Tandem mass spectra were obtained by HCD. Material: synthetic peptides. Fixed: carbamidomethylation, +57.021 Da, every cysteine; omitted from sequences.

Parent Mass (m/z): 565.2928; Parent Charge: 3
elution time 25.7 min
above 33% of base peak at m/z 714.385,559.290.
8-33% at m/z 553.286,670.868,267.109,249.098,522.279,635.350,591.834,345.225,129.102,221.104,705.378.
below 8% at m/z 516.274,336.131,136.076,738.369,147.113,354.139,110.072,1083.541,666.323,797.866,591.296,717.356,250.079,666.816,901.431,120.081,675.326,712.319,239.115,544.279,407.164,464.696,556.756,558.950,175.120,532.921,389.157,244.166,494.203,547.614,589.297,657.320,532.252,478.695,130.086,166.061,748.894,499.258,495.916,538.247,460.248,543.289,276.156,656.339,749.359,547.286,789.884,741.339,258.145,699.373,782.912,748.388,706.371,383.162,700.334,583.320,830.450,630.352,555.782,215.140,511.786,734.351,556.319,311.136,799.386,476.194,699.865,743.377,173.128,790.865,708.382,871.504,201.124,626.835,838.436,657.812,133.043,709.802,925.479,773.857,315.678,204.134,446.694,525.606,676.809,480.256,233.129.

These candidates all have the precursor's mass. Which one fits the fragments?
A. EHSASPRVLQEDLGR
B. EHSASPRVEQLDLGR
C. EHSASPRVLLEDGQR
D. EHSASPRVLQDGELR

Candidate A.

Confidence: 0.99
Interpreted peaks: H immonium = 110.072, y1 = 175.120, a2 = 239.115, b2-H2O = 249.098, b2 = 267.109, b3-H2O = 336.131, y3 = 345.225, b3 = 354.139, b4-H2O = 407.164, y4 = 460.248, b9-H2O 2+ = 480.256, b5-H2O = 494.203, y14 3+ = 522.279, b10-H2O 2+ = 544.279, b10 2+ = 553.286, precursor-H2O 3+ = 559.290, y10-NH3 2+ = 583.320, y5 = 589.297, y10 2+ = 591.834, y11-NH3 2+ = 626.835, y11 2+ = 635.350, b12-H2O 2+ = 666.323, b12-NH3 2+ = 666.816, y12 2+ = 670.868, b12 2+ = 675.326, y6-NH3 = 700.334, y13-H2O 2+ = 705.378, y13 2+ = 714.385, y6 = 717.356, y14 2+ = 782.912, y7 = 830.450